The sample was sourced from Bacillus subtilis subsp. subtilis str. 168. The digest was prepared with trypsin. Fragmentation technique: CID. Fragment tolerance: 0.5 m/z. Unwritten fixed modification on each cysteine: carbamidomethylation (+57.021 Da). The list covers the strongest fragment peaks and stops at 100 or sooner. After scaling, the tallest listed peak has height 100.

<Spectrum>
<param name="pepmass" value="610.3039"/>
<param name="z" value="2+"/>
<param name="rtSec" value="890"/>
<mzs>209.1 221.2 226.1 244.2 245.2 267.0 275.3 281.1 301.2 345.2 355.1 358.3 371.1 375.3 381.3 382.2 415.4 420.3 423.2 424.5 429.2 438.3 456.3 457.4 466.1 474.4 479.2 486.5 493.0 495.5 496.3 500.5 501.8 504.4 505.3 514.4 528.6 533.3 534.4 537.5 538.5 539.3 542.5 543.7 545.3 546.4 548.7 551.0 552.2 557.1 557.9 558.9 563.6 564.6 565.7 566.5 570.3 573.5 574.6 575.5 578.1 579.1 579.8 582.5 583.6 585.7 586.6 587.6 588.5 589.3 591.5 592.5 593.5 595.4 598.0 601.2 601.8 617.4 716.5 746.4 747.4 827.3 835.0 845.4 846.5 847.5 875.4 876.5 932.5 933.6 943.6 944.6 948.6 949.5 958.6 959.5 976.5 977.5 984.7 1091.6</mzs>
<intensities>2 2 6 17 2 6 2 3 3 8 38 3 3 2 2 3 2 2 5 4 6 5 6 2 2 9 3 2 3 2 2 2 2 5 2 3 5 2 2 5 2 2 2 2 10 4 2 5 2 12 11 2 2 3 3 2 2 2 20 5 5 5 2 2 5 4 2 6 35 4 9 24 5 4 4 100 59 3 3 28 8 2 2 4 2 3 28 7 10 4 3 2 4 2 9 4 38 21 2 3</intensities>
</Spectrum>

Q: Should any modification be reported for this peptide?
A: No, none.

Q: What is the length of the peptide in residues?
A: Residues: 10.

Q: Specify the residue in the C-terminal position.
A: Lysine [K].

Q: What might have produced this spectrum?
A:
1) SMRELEETPK [confident]

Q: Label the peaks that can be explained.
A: 244.2: y2 | 345.2: y3 | 474.4: y4 | 845.4: y7 | 375.3: b3 | 504.4: b4 | 617.4: b5 | 746.4: b6 | 875.4: b7 | 976.5: b8 | 456.3: y4-H2O | 358.3: b3-NH3 | 847.5: a7 | 601.2: prec-H2O++ | 505.3: b4 iso1 | 747.4: b6 iso1 | 846.5: y7 iso1 | 876.5: b7 iso1 | 977.5: b8 iso1

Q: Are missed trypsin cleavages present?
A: missed=1; after R3.

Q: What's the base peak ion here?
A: m/z: 601.2 | Ion: prec-H2O++ | Description: the whole peptide after loss of water